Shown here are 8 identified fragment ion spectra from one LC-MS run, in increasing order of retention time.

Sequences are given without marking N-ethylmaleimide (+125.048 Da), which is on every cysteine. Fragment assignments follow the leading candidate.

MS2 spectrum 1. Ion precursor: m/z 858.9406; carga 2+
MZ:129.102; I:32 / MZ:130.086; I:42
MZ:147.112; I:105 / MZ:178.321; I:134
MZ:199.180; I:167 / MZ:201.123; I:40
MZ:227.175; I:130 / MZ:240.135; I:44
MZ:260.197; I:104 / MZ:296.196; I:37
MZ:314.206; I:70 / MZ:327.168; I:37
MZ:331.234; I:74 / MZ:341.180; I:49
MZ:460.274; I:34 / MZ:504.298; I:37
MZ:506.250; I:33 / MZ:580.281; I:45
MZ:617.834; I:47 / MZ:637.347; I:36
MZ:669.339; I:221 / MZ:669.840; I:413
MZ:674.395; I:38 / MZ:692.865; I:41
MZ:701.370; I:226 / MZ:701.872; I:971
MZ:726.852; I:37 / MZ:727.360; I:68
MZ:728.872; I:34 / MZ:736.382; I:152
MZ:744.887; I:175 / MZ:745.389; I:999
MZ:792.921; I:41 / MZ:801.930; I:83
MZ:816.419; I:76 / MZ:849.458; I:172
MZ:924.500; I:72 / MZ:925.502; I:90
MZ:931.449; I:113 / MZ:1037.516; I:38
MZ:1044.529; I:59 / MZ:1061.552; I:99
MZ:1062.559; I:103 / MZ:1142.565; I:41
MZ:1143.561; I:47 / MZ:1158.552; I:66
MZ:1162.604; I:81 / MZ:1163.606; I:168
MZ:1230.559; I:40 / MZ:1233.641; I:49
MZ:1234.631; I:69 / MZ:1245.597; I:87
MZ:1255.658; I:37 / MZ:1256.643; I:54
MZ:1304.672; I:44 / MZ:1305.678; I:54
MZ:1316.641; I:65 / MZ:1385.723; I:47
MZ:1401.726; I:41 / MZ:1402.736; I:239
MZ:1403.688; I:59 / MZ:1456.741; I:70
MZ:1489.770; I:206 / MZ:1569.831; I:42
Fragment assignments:
  147.11 y1 +K
  260.20 y2 +L
  331.23 y3 +A
  816.42 y9
  931.45 y10 +D
  1044.53 y11 +L
  1245.60 y13 +SN
  1316.64 y14 +A
  1403.69 y15 +S
  201.12 b2 +LS
  314.21 b3 +I
  129.10 y1-H2O
  130.09 y1-NH3
  296.20 b3-H2O
Peptide call: LSISASNLDGGEGQGALK [probable]
Modifications: none
Chemical formula: C71H121N21O28
Precursor error: -1.4 ppm
Taxon: Rhodotorula toruloides
Stretches of unproven order: L1-S2, S6-N7, G10-G15

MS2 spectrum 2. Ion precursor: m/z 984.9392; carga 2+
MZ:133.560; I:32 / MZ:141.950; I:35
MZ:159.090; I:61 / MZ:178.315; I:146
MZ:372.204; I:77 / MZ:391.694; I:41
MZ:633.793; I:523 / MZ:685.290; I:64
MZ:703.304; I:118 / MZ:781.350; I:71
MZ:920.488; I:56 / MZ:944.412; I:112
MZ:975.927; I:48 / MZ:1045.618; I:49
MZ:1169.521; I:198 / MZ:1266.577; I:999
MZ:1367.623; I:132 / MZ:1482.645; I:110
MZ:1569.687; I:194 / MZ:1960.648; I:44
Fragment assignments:
  781.35 y7
  944.41 y8 +Y
  1169.52 y11 +PGA
  1266.58 y12 +P
  633.79 y12 2+
  1367.62 y13 +T
  1482.65 y14 +D
  1569.69 y15 +S
  703.30 b7
  685.29 b7-H2O
  975.93 precursor-H2O 2+
  159.09 imm(W)
Peptide call: GVGWSDTPPGAYSTSEMAR [probable]
Modifications: none
Chemical formula: C84H125N23O30S
Precursor error: -2.3 ppm
Taxon: Rhodotorula toruloides
Stretches of unproven order: G1-W4, P9-A11, S13-R19

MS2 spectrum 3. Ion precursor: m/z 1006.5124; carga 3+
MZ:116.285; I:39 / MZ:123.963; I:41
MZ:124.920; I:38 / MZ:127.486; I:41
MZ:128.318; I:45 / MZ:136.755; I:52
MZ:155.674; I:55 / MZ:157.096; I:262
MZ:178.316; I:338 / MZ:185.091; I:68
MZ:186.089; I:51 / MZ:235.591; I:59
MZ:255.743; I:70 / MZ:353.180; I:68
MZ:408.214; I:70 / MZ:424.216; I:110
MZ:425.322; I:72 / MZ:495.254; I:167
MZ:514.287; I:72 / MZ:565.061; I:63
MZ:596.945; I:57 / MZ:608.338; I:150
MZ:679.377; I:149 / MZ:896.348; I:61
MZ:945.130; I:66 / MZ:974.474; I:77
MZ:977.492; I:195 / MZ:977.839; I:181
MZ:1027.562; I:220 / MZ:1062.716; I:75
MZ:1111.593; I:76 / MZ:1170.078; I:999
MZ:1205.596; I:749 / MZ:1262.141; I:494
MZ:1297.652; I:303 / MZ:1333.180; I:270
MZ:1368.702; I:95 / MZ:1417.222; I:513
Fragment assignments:
  1027.56 y10
  514.29 y10 2+
  1170.08 y23 2+
  1205.60 y24 2+ +A
  1262.14 y25 2+ +I
  1297.65 y26 2+ +A
  1333.18 y27 2+ +A
  1368.70 y28 2+ +A
  1417.22 y29 2+ +P
  185.09 b2 +SP
  353.18 b4 +PA
  424.22 b5 +A
  495.25 b6 +A
  608.34 b7 +I
  679.38 b8 +A
  157.10 a2
Peptide call: SPPAAAIAPAQSAVQGEDTIDGGLRSPTSPR [probable]
Modifications: none
Chemical formula: C127H209N39O46
Precursor error: -2.0 ppm
Taxon: Rhodotorula toruloides
Stretches of unproven order: S1-P2, P9-D21, G22-R31

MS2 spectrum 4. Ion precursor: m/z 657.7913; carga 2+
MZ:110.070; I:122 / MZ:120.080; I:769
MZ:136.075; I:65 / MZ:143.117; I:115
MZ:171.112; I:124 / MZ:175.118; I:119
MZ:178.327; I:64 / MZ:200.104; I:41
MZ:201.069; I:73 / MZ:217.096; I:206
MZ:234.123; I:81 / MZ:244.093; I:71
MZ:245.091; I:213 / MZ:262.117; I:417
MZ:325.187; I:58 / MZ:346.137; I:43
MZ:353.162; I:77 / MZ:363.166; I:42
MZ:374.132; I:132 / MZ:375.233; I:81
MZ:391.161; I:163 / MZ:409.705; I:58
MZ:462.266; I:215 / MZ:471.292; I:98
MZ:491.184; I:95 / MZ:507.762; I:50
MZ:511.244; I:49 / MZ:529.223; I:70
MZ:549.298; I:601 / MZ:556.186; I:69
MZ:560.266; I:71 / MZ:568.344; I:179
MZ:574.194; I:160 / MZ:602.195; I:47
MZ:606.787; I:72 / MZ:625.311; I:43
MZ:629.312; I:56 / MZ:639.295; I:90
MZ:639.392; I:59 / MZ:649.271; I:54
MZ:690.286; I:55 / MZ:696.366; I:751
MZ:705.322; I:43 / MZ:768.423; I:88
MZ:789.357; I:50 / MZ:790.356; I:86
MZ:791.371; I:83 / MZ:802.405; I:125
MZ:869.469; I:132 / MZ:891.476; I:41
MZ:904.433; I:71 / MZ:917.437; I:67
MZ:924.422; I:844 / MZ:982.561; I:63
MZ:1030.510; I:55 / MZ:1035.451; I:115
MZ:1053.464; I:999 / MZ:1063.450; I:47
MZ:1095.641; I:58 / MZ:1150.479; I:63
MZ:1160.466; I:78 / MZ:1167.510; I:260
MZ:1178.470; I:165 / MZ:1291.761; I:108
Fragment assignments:
  175.12 y1 +R
  375.23 y3 +SL
  462.27 y4 +S
  549.30 y5 +S
  696.37 y6 +F
  924.42 y7 +C
  1053.46 y8 +E
  1167.51 y9 +N
  262.12 b2 +FN
  391.16 b3 +E
  1035.45 y8-H2O
  1150.48 y9-NH3
  245.09 b2-NH3
  374.13 b3-NH3
  602.20 b4-NH3
  234.12 a2
  363.17 a3
  244.09 int. NE
  120.08 imm(F)
Peptide call: FNECFSSSLR [confident]
Modifications: only the fixed ones
Chemical formula: C57H83N15O19S
Precursor error: -2.3 ppm
Taxon: Rhodotorula toruloides
Stretches of unproven order: S8-L9

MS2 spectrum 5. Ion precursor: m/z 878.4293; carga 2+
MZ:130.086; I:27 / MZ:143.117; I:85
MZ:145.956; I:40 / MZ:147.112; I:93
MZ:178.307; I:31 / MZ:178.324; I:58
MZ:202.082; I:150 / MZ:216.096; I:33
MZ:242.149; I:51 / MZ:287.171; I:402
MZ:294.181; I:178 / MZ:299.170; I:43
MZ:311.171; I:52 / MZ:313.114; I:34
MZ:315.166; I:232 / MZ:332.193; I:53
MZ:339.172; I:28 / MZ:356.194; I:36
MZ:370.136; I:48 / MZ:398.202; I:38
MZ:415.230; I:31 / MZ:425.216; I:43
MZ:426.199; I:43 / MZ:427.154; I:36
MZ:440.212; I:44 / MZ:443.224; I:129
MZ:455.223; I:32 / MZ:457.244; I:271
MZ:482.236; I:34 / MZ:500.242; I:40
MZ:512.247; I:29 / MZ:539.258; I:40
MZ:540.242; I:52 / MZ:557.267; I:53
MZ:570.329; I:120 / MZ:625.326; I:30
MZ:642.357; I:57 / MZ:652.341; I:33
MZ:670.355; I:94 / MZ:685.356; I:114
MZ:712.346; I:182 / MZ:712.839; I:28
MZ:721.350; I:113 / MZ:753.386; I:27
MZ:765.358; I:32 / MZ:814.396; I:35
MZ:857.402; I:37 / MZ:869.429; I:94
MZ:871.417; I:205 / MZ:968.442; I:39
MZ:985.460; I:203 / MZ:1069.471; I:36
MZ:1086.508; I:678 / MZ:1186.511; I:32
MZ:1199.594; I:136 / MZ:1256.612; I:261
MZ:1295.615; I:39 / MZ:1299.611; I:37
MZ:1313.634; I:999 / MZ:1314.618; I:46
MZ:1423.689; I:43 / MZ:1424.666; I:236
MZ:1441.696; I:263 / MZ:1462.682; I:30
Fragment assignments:
  147.11 y1 +K
  294.18 y2 +F
  457.24 y3 +Y
  570.33 y4 +I
  685.36 y5 +D
  814.40 y6 +E
  871.42 y7 +G
  985.46 y8 +N
  1086.51 y9 +T
  1199.59 y10 +I
  1256.61 y11 +G
  1313.63 y12 +G
  1441.70 y13 +Q
  721.35 y13 2+
  202.08 b3 +SGG
  315.17 b4 +I
  443.22 b5 +Q
  500.24 b6 +G
  557.27 b7 +G
  670.36 b8 +I
  1299.61 b14
  1462.68 b15 +Y
  130.09 y1-NH3
  968.44 y8-NH3
  1069.47 y9-NH3
  1295.62 y12-H2O
  1423.69 y13-H2O
  1424.67 y13-NH3
  712.35 y13-H2O 2+
  712.84 y13-NH3 2+
  425.22 b5-H2O
  426.20 b5-NH3
  482.24 b6-H2O
  539.26 b7-H2O
  540.24 b7-NH3
  652.34 b8-H2O
  753.39 b9-H2O
  287.17 a4
  415.23 a5
  642.36 a8
  869.43 precursor-H2O 2+
  216.10 int. TN
  242.15 int. IQ
  299.17 int. GIQ
  356.19 int. GGIQ
Peptide call: SGGIQGGITNGEDIYFK [confident]
Modifications: none
Chemical formula: C77H118N20O27
Precursor error: -2.0 ppm
Stretches of unproven order: S1-G3

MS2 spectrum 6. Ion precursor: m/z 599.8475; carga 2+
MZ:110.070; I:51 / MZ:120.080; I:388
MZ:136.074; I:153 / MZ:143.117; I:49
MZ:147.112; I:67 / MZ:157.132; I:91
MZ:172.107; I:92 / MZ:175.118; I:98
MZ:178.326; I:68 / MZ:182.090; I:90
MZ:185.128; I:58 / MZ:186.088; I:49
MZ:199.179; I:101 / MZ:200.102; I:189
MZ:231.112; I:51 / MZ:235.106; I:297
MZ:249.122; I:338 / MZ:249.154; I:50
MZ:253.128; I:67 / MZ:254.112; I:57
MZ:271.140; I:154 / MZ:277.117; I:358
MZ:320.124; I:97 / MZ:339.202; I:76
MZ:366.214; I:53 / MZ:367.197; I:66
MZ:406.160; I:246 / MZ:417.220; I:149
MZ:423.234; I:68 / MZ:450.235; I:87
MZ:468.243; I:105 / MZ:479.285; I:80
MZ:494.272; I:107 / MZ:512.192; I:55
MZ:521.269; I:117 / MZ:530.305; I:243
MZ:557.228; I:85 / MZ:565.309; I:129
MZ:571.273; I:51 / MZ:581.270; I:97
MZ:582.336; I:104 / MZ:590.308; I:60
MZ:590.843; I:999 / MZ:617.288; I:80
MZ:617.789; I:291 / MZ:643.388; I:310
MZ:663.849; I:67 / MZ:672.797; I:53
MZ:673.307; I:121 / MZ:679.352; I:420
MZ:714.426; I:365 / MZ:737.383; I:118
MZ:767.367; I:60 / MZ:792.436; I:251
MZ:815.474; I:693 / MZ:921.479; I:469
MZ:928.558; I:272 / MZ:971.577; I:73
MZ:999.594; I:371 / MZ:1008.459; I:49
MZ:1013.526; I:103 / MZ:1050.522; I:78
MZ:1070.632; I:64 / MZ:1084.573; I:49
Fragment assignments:
  175.12 y1 +R
  417.22 y3 +NQ
  530.31 y4 +L
  643.39 y5 +L
  714.43 y6 +A
  815.47 y7 +T
  928.56 y8 +L
  999.59 y9 +A
  1070.63 y10 +A
  200.10 b2 +QA
  271.14 b3 +A
  182.09 b2-H2O
  253.13 b3-H2O
  254.11 b3-NH3
  366.21 b4-H2O
  367.20 b4-NH3
  468.24 b5-NH3
  172.11 a2
  590.84 precursor-H2O 2+
  157.13 int. AL-CO
  185.13 int. AL
Peptide call: QAALTALLNQR [confident]
Modifications: none
Chemical formula: C51H91N17O16
Precursor error: -2.1 ppm
Stretches of unproven order: N9-Q10

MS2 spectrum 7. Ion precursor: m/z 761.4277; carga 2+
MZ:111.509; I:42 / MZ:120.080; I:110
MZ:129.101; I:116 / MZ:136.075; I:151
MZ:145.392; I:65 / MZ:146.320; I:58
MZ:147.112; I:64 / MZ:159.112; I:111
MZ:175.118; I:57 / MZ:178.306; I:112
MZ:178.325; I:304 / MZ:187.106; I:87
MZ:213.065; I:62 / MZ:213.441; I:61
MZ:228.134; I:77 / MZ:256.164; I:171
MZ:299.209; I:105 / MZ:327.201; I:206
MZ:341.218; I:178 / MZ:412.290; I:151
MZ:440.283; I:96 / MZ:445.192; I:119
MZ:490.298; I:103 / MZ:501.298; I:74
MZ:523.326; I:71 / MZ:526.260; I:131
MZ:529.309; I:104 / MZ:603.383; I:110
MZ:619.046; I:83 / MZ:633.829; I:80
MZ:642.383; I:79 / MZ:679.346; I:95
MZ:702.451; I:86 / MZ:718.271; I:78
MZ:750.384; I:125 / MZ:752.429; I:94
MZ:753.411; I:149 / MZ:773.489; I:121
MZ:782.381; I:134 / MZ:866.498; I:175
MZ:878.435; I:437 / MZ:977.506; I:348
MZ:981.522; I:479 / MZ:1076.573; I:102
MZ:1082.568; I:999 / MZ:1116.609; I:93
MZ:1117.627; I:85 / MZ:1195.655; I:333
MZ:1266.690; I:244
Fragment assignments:
  147.11 y1 +K
  753.41 y7
  866.50 y8 +L
  981.52 y9 +D
  1082.57 y10 +T
  1195.66 y11 +I
  1266.69 y12 +A
  256.16 b3 +VGV
  327.20 b4 +A
  440.28 b5 +I
  523.33 b6-H2O
  129.10 a2
  299.21 a4
  412.29 a5
  752.43 precursor-H2O 2+
  228.13 int. GVA
  341.22 int. GVAI
  136.08 imm(Y)
Peptide call: VGVAITDLTTGLYAK [confident]
Modifications: none
Chemical formula: C69H116N16O22
Precursor error: -2.7 ppm
Stretches of unproven order: V1-V3, T9-A14

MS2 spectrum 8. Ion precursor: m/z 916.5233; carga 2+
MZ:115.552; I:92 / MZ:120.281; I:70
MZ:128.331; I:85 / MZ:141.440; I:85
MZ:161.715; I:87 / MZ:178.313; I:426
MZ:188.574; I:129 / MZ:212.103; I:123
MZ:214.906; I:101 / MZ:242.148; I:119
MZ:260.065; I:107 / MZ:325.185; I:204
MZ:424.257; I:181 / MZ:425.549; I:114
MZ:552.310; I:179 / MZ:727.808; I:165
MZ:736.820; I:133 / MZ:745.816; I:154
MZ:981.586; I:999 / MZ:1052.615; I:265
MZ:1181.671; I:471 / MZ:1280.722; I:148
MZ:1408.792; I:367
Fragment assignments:
  981.59 y9
  1052.62 y10 +A
  1181.67 y11 +E
  1280.72 y12 +V
  1408.79 y13 +Q
  212.10 b2 +NP
  325.19 b3 +L
  424.26 b4 +V
  552.31 b5 +Q
Peptide call: NPLVQVEAPPPGVIVFR [probable]
Modifications: none
Chemical formula: C86H138N22O22
Precursor error: -1.9 ppm
Stretches of unproven order: N1-P2, P9-R17

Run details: The study covers Yarrowia lipolytica and Rhodotorula toruloides. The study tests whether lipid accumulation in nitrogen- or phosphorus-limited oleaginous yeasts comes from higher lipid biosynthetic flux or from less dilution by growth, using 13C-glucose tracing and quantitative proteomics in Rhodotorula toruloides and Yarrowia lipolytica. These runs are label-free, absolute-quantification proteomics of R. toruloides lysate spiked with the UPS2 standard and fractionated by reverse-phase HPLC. Sample conditions: strain: IFO0880; material: cells; method: label-free data-dependent acquisition, Orbitrap Fusion Lumos. The sample was digested using trypsin. The experiment used HCD for fragmentation.